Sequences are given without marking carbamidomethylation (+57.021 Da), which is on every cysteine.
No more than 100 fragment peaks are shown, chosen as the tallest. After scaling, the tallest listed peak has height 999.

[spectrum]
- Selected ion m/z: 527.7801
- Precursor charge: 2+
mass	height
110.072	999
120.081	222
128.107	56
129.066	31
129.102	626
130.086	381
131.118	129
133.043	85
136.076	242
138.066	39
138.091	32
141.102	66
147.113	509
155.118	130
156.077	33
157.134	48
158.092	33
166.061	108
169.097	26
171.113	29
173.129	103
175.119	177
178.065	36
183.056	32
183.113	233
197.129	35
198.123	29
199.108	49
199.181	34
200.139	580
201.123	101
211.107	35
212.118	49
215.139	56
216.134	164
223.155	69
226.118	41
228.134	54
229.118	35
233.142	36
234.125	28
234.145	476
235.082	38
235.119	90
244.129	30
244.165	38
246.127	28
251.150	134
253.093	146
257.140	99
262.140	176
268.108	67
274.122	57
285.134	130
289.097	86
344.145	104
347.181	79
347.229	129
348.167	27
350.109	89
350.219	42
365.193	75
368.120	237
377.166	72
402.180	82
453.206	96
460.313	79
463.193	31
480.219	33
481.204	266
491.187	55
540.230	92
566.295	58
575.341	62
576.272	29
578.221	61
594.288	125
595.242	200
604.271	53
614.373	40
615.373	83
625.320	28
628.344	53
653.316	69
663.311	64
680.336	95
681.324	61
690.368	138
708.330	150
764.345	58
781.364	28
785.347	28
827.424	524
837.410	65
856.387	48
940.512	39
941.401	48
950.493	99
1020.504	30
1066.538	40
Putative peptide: NLHDDILSK (confidence 99%)
PTMs: none; Monoisotopic mass: 1053.5455 Da; Intensity explained: 61%; Backbone bonds with an ion: 8 of 8; Observed mass: 1053.546 Da; Stretches of unproven order: none
Peak annotations: 147.113 [y1]; 234.145 [y2]; 347.229 [y3]; 460.313 [y4]; 575.341 [y5]; 690.368 [y6]; 827.424 [y7]; 940.512 [y8]; 228.134 [b2]; 365.193 [b3]; 480.219 [b4]; 595.242 [b5]; 708.330 [b6]; 129.102 [y1-H2O]; 130.086 [y1-NH3]; 216.134 [y2-H2O]; 211.107 [b2-NH3]; 347.181 [b3-H2O]; 348.167 [b3-NH3]; 463.193 [b4-NH3]; 578.221 [b5-NH3]; 200.139 [a2]; 680.336 [a6]; 173.129 [int. LS-CO]; 183.113 [int. LS-H2O]; 201.123 [int. LS]; 223.155 [int. LH-CO]; 229.118 [int. DI]; 251.150 [int. LH]; 253.093 [int. HD]; 344.145 [int. DDI]; 368.120 [int. HDD]; 481.204 [int. LHDD]; 110.072 [Imm-H]

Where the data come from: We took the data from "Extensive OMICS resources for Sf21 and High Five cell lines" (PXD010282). The study covers Spodoptera frugiperda and Trichoplusia ni. The sample: strain: Sf21; material: cells; extract: tryptic peptides, high pH reversed-phase prefractionated; method: MaxQuant Andromeda peak list, HCD FTMS. Enzymatic digestion was performed using trypsin. Note that fragments of known charge are reported as if singly charged.